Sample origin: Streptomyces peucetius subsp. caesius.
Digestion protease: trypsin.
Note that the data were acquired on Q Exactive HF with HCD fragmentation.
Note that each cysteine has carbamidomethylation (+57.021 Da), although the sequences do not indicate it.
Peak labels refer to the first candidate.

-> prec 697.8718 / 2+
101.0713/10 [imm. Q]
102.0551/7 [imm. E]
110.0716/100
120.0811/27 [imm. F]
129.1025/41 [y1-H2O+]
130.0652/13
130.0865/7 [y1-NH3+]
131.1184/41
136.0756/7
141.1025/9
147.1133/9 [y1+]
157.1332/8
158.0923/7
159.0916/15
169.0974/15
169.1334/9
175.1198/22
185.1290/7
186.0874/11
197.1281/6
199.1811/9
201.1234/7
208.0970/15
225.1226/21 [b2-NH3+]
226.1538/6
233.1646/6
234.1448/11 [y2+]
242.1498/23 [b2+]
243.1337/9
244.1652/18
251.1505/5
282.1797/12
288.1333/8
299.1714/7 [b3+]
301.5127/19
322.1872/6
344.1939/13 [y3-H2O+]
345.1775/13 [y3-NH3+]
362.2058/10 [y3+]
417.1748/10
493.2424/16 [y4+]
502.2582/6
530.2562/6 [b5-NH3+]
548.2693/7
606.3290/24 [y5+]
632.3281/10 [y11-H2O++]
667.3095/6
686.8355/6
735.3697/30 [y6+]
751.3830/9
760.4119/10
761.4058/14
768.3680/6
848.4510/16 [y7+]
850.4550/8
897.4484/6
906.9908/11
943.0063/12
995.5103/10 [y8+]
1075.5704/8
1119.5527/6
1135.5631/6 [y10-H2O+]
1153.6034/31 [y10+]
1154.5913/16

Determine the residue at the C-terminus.
K, that is, lysine.

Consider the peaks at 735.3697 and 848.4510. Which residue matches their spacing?
Here the gap is 113.0813, a match for leucine or isoleucine (L/I) with its residue mass of 113.0841.

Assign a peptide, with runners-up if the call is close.
IQGTFLELMQSK
Estimated probability: 99%
Lower-ranked matches: n/a

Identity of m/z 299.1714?
For m/z 299.1714, the assignment is b3+: the first 3 residues (IQG), charge 1+.

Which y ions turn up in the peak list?
y1, y2, y3, y4, y5, y6, y7, y8 and y10.